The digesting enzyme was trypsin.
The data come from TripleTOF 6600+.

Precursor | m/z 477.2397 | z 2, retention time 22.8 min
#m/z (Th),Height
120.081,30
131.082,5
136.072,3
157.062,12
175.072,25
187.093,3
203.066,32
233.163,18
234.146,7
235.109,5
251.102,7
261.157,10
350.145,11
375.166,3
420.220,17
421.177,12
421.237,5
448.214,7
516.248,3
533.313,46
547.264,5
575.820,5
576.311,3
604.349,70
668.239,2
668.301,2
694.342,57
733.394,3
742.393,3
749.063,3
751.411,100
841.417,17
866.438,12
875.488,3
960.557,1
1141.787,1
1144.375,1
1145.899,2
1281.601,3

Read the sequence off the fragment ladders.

In neutral form, the 2+ precursor at m/z 477.2397 has a mass of 952.465 Da.

We read the y series from the C-terminus, starting from water plus a proton (19.018):
y2 234.146: +215.128 = possibly K + S (order not shown)
y3 420.220: +186.074 = W
y4 533.313: +113.093 = L/I
y5 604.349: +71.036 = A
y6 751.411: +147.062 = F
y7 866.438: +115.027 = D
The last y ion falls 87.03 short of MH+, which corresponds to S

b series from the N-terminal end, starting value H+ (1.007):
b2 203.066: +202.059 = possibly A + M, or D + S (order not shown)
b4 421.177: +218.111 = possibly A + F (order not shown)

Together the steps give SDFALW[215.128], with each open stretch written as its mass. L = Leu or Ile.

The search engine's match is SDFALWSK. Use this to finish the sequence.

215.128 Da is SK, whose residues add up to 215.127.
Total: 952.465 Da calculated, 952.465 Da from the precursor.

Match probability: 99%
Interpreted peaks:
- F immonium, 120.081
- a2, 175.072
- b2, 203.066
- y2, 234.146
- y3, 420.220
- b4, 421.177
- b5-H2O, 516.248
- y4, 533.313
- y5, 604.349
- y6-H2O, 733.394
- y6, 751.411
- y7, 866.438